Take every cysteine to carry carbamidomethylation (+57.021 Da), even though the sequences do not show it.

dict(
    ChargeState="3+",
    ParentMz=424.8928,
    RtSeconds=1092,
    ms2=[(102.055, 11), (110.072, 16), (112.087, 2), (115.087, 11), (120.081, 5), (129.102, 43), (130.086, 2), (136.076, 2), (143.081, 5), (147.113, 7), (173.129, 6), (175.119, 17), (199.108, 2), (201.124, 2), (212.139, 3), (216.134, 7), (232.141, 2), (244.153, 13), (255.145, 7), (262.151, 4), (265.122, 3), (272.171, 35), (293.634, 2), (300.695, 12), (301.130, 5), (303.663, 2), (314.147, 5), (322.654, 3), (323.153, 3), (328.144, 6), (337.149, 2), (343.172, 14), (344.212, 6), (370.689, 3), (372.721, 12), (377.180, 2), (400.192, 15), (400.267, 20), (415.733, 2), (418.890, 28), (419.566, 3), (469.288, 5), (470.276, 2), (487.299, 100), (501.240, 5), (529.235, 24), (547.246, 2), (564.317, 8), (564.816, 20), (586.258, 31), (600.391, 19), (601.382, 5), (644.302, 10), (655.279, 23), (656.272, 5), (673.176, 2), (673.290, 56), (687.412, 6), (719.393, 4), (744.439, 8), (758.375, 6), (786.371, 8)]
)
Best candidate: RADGEGSLSKPR
ID confidence: confident
Modified residues: none
Elemental formula: C51H89N19O19
Calculated monoisotopic mass: 1271.6582 Da
Precursor error: -1.3 ppm
Share of listed intensity explained: 70%
Cleavages seen: 9 of 11
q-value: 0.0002
Protein match: ATP-binding cassette sub-family F member 1 (BN1205_010090, A0A0F7URF8)
Protein positions: 110-121
Residues the ladder does not order: R1-D3
Ions assigned: 102.055 = imm E, 112.087 = imm R-NH3, 173.129 = internal-SL-CO, 175.119 = y1, 201.124 = internal-SL, 216.134 = internal-SK, 244.153 = y4²⁺, 255.145 = y2-NH3, 265.122 = b5²⁺, 272.171 = y2, 293.634 = b6²⁺, 300.695 = y5²⁺, 328.144 = b7-H2O²⁺, 337.149 = b7²⁺, 343.172 = b3, 344.212 = y6²⁺, 372.721 = y7²⁺, 400.192 = b4, 400.267 = y3, 418.890 = precursor-H2O³⁺, 469.288 = y4-H2O, 470.276 = y4-NH3, 487.299 = y4, 501.240 = a5, 529.235 = b5, 586.258 = b6, 655.279 = b7-H2O, 673.290 = b7, 687.412 = y6, 744.439 = y7, 758.375 = a8, 786.371 = b8

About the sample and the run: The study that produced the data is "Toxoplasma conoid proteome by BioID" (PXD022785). In terms of species, the sample is from Toxoplasma gondii RH. The protein sample was treated with trypsin for digestion. Instrument = Q Exactive.